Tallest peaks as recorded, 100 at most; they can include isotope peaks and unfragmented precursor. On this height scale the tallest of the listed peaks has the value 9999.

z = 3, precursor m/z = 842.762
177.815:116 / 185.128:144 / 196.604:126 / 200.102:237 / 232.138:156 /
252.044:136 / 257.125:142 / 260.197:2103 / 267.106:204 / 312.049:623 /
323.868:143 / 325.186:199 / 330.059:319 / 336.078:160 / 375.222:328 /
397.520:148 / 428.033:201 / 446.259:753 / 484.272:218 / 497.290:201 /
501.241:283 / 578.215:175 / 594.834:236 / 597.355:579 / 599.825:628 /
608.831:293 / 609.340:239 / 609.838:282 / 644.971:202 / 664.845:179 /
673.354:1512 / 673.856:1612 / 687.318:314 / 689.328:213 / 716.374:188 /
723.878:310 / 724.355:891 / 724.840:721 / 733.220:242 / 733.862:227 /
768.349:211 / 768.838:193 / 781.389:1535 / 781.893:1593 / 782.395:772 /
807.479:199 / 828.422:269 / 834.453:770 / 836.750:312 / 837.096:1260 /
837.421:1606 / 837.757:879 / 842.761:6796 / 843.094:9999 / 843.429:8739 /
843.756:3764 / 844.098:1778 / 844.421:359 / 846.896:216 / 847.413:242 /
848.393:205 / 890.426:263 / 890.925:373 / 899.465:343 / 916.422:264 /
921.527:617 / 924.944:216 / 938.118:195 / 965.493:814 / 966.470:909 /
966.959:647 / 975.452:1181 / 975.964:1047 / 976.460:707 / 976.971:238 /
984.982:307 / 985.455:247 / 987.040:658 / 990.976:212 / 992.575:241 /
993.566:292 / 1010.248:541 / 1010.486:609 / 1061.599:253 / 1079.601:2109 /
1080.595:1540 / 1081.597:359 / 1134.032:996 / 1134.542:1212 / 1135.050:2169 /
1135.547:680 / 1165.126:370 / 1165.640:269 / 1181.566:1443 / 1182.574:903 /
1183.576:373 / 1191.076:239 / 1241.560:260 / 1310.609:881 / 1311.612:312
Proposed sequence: [Formyl]-LWRLPLNASHETDMSSTIADLK (unlikely)
Interpreted peaks: int. IA 185.128, y2 260.197, int. HE 267.106, int. PLN 325.186, y3 375.222, y4 446.259, b3 484.272, b4 597.355, b10-18^2 599.825, b10^2 608.831, b11-17^2 664.845, b11^2 673.354, b11^2 M+1 673.856, b12^2 723.878, b13^2 781.389, b13^2 M+1 781.893, b13^2 M+2 782.395, b6 807.479, y8 834.453, prec-18^3 836.750, prec^3 842.761, prec^3 M+1 843.094, prec^3 M+2 843.429, prec^3 M+3 843.756, b14^2 846.896, b15^2 890.426, b15^2 M+1 890.925, b7 921.527, b16-18^2 924.944, y9 965.493, b17-18^2 975.452, b8 992.575, b9-18 1061.599, b9 1079.601, b9 M+1 1080.595, b9 M+2 1081.597, b20^2 1134.032, b20^2 M+1 1134.542, b20^2 M+2 1135.050, b20^2 M+3 1135.547, y11 1181.566, y11 M+1 1182.574, y11 M+2 1183.576, y12 1310.609, y12 M+1 1311.612

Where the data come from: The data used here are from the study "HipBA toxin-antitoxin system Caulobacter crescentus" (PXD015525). The specimen is from Caulobacter vibrioides NA1000. The study examines three hipBA toxin-antitoxin modules in Caulobacter crescentus and their role in antibiotic persistence and phosphorylation of aminoacyl-tRNA synthetases. These runs are an initial phosphoproteome of unstressed wild-type NA1000 in exponential growth, analysed as strong cation exchange fractions enriched for phosphopeptides. The sample: strain: NA1000; material: cells; genotype: wild type; time: exponential phase; medium: PYE; extract: SCX fraction, IMAC phosphopeptide enrichment. Enzyme used for proteolysis: trypsin. Recorded with HCD fragmentation (instrument: Q Exactive).